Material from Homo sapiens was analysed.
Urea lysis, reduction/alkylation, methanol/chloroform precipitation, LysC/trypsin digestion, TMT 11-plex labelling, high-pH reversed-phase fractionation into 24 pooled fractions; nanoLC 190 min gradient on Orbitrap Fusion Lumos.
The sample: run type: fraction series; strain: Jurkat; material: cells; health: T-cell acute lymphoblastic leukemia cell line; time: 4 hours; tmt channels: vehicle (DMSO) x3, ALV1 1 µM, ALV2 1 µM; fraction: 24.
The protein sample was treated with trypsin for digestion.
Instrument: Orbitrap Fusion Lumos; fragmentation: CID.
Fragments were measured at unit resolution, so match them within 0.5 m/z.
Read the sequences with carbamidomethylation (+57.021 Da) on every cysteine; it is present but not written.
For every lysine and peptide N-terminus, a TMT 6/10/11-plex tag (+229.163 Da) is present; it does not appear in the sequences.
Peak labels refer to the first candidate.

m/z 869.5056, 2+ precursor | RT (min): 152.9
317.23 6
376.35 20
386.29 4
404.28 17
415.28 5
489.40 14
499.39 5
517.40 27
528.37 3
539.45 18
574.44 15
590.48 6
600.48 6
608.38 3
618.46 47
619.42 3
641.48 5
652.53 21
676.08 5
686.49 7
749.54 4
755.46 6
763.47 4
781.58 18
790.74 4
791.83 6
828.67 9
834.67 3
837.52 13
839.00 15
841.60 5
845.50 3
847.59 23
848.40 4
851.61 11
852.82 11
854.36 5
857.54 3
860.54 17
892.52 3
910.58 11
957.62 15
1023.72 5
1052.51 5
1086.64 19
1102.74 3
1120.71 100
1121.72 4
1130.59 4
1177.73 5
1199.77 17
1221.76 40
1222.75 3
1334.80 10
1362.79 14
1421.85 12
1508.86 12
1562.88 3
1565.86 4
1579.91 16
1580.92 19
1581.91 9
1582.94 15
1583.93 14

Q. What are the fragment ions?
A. y(2) +YK (539.45), y(3) +L (652.53), y(4) +E (781.58), y(5) +E (910.58), y(6) +L (1023.72), y(7) +P (1120.71), y(8) +T (1221.76), y(9) +I (1334.80), y(10) +S (1421.85), b(1) +S (317.23), b(2) +S (404.28), b(3) +I (517.40), b(4) +T (618.46), b(6) +PL (828.67), b(7) +E (957.62), b(8) +E (1086.64), b(9) +L (1199.77), b(10) +Y (1362.79), y(4)-H2O (763.47), y(5)-H2O (892.52), y(7)-H2O (1102.74), b(2)-H2O (386.29), b(3)-H2O (499.39), b(4)-H2O (600.48), a(3) (489.40), a(4) (590.48), y(1) or a(2) (376.35), precursor-H2O++ (860.54), b(4) iso1 (619.42), y(7) iso1 (1121.72), y(8) iso1 (1222.75)

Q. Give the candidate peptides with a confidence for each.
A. SSITPLEELYK
Confidence in the match: 99%